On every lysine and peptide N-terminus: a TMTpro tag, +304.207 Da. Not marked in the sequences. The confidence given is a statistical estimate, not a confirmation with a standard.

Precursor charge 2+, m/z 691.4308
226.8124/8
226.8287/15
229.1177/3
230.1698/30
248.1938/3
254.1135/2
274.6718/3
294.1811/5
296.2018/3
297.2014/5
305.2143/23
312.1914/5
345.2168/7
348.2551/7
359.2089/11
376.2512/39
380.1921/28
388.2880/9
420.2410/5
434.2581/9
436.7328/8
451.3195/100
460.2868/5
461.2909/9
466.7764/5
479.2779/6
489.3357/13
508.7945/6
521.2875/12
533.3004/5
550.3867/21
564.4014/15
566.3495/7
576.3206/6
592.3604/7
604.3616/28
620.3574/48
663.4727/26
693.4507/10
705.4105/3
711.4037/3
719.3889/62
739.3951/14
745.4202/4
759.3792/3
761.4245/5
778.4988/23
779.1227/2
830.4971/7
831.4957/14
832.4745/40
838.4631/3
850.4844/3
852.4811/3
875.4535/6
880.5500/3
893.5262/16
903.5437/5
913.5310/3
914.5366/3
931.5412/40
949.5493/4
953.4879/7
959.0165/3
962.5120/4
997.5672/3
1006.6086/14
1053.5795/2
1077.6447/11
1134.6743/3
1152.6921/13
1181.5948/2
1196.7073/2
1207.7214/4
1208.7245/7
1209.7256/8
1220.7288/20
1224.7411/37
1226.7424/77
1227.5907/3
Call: AIDDLVK (confidence 65%) or ALDDLVK (confidence 35%)
Observed mass: 1380.847 Da
Identified fragments, taking the likeliest candidate:
451.32,y1 +K
550.39,y2 +V
663.47,y3 +L
778.50,y4 +D
893.53,y5 +D
1006.61,y6 +I
376.25,b1 +A
489.34,b2 +I
604.36,b3 +D
719.39,b4 +D
832.47,b5 +L
931.54,b6 +V
913.53,b6-H2O
348.26,a1
903.54,a6
229.12,ID internal
305.21,whole tag
914.54,b6-H2O isotope

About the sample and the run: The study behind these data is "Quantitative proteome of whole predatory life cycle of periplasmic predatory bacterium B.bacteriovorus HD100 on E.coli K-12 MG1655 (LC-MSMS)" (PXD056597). Sample organism: Bdellovibrio bacteriovorus HD100. The sample: strain: HD100 and K-12 MG1655; material: cell pellet; genotype: wild type; medium: Ca/HEPES buffer. The digestion used trypsin. Tandem mass spectra were obtained on Orbitrap Fusion Lumos.